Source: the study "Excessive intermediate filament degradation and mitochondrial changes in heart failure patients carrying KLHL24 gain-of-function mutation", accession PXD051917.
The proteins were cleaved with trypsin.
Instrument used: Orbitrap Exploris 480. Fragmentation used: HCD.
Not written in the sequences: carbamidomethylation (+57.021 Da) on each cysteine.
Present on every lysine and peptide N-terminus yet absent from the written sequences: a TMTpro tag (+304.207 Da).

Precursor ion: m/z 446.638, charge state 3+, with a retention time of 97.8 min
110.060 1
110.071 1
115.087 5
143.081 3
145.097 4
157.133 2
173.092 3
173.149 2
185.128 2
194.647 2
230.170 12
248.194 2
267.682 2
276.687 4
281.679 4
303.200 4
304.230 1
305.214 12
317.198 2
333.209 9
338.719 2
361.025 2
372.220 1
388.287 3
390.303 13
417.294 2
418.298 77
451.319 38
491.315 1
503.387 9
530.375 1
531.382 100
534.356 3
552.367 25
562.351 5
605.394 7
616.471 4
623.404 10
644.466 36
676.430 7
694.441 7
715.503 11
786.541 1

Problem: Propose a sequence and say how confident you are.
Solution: LIIAATK
Conf.: confident
Lower-ranked matches: nothing close

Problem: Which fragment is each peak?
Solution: internal AA-CO (115.087) | internal AA (143.081) | internal AT-CO (145.097) | internal IA-CO (157.133) | internal AT (173.092) | internal IA (185.128) | y2-H2O^2 (267.682) | y2^2 (276.687) | y3-H2O^2 (303.200) | tag ion (305.214) | y4-H2O^2 (338.719) | a1 (390.303) | b1 (418.298) | y1 (451.319) | a2 (503.387) | b2 (531.382) | y2-H2O (534.356) | y2 (552.367) | y3-H2O (605.394) | a3 (616.471) | y3 (623.404) | b3 (644.466) | y4-H2O (676.430) | y4 (694.441) | b4 (715.503) | b5 (786.541)

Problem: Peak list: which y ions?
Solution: y1, y2, y3 and y4.

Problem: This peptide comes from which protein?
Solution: Titin (TTN, Q8WZ42), residues 2676 to 2682.